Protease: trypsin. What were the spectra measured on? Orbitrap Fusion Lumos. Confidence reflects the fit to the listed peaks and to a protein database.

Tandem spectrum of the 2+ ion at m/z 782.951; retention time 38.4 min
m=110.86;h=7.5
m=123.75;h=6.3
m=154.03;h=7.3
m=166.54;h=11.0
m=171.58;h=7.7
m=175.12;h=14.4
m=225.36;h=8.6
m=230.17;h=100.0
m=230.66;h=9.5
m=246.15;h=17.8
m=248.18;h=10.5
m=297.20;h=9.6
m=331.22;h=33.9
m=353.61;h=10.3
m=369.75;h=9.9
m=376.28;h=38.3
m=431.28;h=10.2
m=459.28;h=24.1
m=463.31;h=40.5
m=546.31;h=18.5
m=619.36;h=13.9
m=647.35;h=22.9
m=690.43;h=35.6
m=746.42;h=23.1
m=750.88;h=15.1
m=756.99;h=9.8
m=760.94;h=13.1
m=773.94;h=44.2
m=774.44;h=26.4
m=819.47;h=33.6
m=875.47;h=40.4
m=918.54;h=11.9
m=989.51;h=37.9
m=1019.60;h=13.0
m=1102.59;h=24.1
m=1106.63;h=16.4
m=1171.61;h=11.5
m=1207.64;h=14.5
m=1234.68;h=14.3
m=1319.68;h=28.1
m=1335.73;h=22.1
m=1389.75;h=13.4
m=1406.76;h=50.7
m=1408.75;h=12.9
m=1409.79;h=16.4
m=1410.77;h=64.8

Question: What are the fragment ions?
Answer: 230.17 -> cleaved tag | 331.22 -> b1 | 376.28 -> y1 | 431.28 -> a2 | 459.28 -> b2 | 463.31 -> y2 | 546.31 -> b3 | 619.36 -> a4 | 647.35 -> b4 | 690.43 -> y4 | 746.42 -> b5 | 773.94 -> p-18^2 | 774.44 -> p-17^2 | 819.47 -> y5 | 875.47 -> b6 | 918.54 -> y6 | 989.51 -> b7 | 1019.60 -> y7 | 1102.59 -> b8 | 1106.63 -> y8 | 1171.61 -> b9-18 | 1234.68 -> y9

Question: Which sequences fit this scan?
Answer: (tmt)-TQSTVENLSK(tmt)
Chance of being right: 0.99
Other possibilities: none found

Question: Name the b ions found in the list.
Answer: b1, b2, b3, b4, b5, b6, b7 and b8.

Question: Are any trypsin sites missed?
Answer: No site was missed.

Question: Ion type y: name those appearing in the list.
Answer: y1, y2, y4, y5, y6, y7, y8 and y9.

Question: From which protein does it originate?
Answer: glycerol kinase (GK, A0ABI7YSC8), residues 147 to 156; it is shared, with other genes numbering 1.